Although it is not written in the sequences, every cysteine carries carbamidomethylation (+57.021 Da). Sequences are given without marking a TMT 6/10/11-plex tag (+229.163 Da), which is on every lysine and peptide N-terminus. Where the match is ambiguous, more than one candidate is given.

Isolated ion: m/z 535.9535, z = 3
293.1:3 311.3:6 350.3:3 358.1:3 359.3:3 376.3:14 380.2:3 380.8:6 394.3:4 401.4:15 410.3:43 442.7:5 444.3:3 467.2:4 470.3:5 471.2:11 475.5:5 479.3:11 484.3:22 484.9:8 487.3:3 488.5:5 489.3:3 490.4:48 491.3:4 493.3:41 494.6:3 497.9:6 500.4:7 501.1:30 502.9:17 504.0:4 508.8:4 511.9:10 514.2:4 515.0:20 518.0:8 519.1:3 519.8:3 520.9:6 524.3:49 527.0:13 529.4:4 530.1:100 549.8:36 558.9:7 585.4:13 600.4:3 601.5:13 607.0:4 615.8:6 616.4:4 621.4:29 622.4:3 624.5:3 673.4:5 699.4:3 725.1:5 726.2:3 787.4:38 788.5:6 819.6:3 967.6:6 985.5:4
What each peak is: 376.3: y1 +K; 490.4: y2 +N; 621.4: y3 +M; 819.6: y5 +PT; 410.3: y5++; 487.3: b2 +QE; 673.4: b3 +W; 787.4: b4 +N; 985.5: b6 +PT; 493.3: b6++; 401.4: y5-H2O++; 484.3: b6-H2O++; 549.8: b7-H2O++; 530.1: precursor-H2O+++; 491.3: y2 13C; 622.4: y3 13C; 788.5: b4 13C
Top candidate: QEWNPTMNK (near certain, 99%)
Elemental formula: C65[13C]8H114N16[15N]2O20S
Theoretical neutral mass: 1604.8387 Da
Mass error: +0.0 ppm
Intensity explained: 54%
Backbone bonds with an ion: 6 of 8
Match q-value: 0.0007
Source protein: Biorientation of chromosomes in cell division protein 1 (BOD1, Q96IK1)
Location: 100-108
Species: Homo sapiens
Order not shown by the fragments: Q1-E2, P5-T6

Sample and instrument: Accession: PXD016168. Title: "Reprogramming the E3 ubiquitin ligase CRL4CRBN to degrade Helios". The origin of the sample is Homo sapiens. Recorded for this sample: run type: fraction series; strain: Jurkat; material: cells; health: T-cell acute lymphoblastic leukemia cell line; time: 4 hours; tmt channels: vehicle (DMSO) x3, ALV1 1 µM, ALV2 1 µM; fraction: 24. The protease here was trypsin. Note that the data were acquired on Orbitrap Fusion Lumos with CID fragmentation. Fragment masses are of low resolution, good to about 0.5 m/z.